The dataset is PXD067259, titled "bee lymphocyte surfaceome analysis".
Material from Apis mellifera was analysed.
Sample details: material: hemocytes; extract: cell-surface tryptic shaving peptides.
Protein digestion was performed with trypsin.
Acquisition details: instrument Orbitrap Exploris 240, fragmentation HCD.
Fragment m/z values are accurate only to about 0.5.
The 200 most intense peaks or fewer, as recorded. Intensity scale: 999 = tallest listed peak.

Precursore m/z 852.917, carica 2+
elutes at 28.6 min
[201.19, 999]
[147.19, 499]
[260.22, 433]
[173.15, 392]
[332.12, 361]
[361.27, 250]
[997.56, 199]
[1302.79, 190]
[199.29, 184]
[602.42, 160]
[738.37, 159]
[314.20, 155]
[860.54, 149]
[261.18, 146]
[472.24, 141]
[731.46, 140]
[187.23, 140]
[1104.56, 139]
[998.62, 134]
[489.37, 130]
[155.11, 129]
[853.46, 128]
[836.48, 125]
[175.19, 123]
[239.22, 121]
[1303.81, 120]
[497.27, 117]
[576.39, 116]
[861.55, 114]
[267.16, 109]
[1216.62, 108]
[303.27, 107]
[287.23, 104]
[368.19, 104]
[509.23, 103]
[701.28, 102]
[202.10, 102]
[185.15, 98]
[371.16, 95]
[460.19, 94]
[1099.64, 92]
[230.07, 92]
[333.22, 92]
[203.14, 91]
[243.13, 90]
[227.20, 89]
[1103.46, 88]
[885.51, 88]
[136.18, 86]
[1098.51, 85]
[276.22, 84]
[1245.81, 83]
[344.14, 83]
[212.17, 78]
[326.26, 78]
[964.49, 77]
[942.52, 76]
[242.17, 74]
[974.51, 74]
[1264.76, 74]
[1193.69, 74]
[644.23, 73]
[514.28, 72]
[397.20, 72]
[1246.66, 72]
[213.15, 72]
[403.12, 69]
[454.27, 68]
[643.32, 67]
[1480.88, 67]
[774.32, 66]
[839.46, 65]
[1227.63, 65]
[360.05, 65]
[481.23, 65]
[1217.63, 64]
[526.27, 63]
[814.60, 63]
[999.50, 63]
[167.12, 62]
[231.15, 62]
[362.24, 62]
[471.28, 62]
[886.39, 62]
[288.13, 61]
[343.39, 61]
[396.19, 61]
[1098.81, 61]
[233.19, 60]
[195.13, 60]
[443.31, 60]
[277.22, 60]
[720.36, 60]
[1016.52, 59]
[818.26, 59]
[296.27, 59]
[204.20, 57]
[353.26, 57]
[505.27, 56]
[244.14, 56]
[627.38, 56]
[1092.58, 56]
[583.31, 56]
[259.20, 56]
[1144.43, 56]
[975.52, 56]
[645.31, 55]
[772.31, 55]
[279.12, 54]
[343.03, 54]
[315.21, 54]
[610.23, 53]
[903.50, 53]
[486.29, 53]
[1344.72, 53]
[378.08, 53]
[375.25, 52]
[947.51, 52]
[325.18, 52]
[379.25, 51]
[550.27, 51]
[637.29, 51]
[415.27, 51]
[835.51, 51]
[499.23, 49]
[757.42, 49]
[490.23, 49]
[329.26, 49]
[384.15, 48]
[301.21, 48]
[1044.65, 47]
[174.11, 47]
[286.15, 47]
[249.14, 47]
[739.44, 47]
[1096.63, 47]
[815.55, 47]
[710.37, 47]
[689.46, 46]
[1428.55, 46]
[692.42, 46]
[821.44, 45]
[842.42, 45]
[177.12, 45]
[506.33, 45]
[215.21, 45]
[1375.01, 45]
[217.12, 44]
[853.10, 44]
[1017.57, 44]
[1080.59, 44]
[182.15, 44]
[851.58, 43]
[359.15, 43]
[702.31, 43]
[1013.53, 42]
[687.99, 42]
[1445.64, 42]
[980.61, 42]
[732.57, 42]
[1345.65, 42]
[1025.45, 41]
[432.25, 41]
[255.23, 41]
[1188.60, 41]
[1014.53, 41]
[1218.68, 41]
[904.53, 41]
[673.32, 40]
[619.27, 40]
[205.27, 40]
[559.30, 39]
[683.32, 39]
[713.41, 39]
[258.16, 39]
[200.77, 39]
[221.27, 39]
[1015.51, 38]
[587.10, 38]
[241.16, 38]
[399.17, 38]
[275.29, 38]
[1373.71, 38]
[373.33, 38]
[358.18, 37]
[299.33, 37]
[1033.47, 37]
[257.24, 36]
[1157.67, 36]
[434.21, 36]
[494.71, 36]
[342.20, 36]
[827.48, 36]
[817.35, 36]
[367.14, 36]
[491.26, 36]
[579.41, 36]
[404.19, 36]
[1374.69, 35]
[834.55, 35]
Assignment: AEMAGFTHEELQTLK
Conf.: 99%
PTMs: none; Chemical formula: C74H117N19O25S; Theoretical neutral mass: 1703.8189 Da; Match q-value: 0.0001; Organism: Apis mellifera; Precursor neutral mass: 1703.819 Da
Ion assignments: y1 147.19; y2 260.22; y3 361.27; y4 489.37; y5 602.42; y6 731.46; y7 860.54; y8 997.56; y9 1098.51; y10 1245.81; y11 1302.79; y12 1373.71; b2 201.19; b3 332.12; b4 403.12; b5 460.19; b9 974.51; b10 1103.46; b11 1216.62; b12 1344.72; b13 1445.64; y2-H2O 242.17; y2-NH3 243.13; y4-H2O 471.28; y4-NH3 472.24; y6-H2O 713.41; y9-H2O 1080.59; y10-H2O 1227.63; b3-H2O 314.20; b8-H2O 827.48; a2 173.15; a4 375.25; a5 432.25; y3 isotope 362.24; y4 isotope 490.23; y6 isotope 732.57; b9 isotope 975.52; y8 isotope 998.62; b11 isotope 1217.63; y10 isotope 1246.66; y11 isotope 1303.81; b12 isotope 1345.65; y12 isotope 1374.69